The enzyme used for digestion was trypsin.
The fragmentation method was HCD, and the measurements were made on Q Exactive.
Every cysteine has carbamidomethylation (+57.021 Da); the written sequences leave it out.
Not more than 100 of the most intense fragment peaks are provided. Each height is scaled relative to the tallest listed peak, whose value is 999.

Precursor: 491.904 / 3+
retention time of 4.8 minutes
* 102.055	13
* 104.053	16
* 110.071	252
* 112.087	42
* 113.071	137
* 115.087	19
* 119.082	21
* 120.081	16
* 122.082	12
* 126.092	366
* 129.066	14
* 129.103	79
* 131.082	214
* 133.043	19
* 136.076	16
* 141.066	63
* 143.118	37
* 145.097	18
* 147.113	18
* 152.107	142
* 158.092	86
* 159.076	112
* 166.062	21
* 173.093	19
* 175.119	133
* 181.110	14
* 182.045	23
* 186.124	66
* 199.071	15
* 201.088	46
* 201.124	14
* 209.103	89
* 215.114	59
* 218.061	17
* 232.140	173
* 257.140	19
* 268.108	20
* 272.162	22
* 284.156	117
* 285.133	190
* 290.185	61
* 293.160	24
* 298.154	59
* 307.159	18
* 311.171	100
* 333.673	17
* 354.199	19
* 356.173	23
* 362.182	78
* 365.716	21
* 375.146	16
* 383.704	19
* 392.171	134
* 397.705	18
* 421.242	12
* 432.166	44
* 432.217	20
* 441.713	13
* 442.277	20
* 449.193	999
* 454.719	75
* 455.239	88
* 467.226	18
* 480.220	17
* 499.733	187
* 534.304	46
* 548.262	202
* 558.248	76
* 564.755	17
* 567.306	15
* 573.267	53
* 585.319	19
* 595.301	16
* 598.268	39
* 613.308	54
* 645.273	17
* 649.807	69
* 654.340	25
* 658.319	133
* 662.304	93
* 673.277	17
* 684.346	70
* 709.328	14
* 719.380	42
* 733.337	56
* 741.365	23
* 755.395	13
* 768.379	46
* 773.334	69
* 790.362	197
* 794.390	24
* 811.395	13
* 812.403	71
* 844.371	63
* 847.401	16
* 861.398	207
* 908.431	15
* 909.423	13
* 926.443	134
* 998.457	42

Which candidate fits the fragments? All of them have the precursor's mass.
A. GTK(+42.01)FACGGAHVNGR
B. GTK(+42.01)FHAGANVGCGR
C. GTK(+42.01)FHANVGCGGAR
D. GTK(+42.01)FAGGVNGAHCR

B
Number of matched b and y ions: 7 for A, 20 for B, 11 for C and 6 for D.

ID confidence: fairly high, 90%
Marked peaks: 449.193 = y4, 126.092 = imm. K(ac)-NH3, 110.071 = imm. H, 131.082 = a2, 861.398 = y9, 548.262 = y5, 790.362 = y8, 285.133 = FH internal, 499.733 = y10++, 232.140 = y2, 392.171 = y3, 926.443 = b9, 658.319 = y12++, 175.119 = y1, 159.076 = b2, 311.171 = b3-H2O, 662.304 = y6, 209.103 = HA internal, 455.239 = K(+42.01)FH internal, 158.092 = y1-NH3, 362.182 = b7-H2O++, 454.719 = b9-H2O++, 812.403 = b8, 684.346 = b6, 773.334 = y8-NH3, 649.807 = y12-NH3++, 844.371 = y9-NH3, 141.066 = b2-H2O, 215.114 = y2-NH3, 298.154 = b5-H2O++, 733.337 = y7, 613.308 = b5, 573.267 = y11++, 432.166 = y4-NH3, 112.087 = imm. R-NH3, 998.457 = y10, 143.118 = imm. K(ac), 794.390 = b8-H2O, 741.365 = b7, 356.173 = FHA internal, 272.162 = TK(+42.01) internal, 585.319 = a5, 257.140 = FH-CO internal, 133.043 = imm. C(cam), 307.159 = b5++, 397.705 = b8-H2O++, 333.673 = b6-H2O++, 645.273 = y6-NH3, 564.755 = y11-NH3++, 218.061 = GC internal, 120.081 = imm. F, 375.146 = y3-NH3, 595.301 = b5-H2O, 908.431 = b9-H2O, 129.066 = AG internal, 181.110 = HA-CO internal, 909.423 = b9-NH3